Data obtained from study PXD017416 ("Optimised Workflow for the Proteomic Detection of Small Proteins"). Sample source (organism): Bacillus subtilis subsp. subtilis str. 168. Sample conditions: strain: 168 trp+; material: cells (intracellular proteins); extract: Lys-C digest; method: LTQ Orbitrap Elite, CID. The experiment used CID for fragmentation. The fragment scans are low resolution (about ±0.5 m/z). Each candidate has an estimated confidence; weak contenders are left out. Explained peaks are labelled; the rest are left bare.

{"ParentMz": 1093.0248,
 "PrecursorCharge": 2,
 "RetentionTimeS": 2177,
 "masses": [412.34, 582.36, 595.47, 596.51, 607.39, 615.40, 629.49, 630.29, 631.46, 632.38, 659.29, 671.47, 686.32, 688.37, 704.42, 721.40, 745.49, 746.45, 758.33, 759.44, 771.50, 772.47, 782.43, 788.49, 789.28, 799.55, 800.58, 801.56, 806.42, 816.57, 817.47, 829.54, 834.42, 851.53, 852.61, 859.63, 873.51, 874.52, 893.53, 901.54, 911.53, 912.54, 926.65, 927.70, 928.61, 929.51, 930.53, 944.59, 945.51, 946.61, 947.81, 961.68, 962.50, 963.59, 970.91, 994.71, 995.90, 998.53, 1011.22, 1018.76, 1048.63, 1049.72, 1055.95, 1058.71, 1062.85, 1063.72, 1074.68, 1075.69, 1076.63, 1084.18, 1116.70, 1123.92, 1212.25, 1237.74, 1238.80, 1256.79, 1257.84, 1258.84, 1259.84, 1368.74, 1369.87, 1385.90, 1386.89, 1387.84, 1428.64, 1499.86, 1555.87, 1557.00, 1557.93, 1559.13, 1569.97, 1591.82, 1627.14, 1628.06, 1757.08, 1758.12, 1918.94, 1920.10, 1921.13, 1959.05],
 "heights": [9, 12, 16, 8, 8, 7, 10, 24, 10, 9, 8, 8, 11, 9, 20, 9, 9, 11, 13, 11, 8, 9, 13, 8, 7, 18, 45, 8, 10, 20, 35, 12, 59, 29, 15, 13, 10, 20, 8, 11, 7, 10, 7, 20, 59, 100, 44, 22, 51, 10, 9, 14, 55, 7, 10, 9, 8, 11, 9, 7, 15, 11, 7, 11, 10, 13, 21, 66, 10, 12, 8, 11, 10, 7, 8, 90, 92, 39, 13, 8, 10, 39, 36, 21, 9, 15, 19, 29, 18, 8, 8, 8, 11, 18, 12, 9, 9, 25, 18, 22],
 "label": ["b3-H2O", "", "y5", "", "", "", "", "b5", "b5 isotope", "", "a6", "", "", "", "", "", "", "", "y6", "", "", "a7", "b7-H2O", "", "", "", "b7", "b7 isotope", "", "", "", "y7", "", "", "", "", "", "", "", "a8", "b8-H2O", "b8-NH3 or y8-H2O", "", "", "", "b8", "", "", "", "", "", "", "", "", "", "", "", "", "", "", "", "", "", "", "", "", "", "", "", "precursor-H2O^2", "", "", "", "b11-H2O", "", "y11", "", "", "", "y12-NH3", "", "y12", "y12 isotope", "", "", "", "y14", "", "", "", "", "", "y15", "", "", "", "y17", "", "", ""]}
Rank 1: HQ(+0.98)YEAGLEPQTTAYTFTVK 40% or HQYEAGLEPQ(+0.98)TTAYTFTVK 35%
Same sequence; the site is what is uncertain.
Measured neutral mass: 2184.035 Da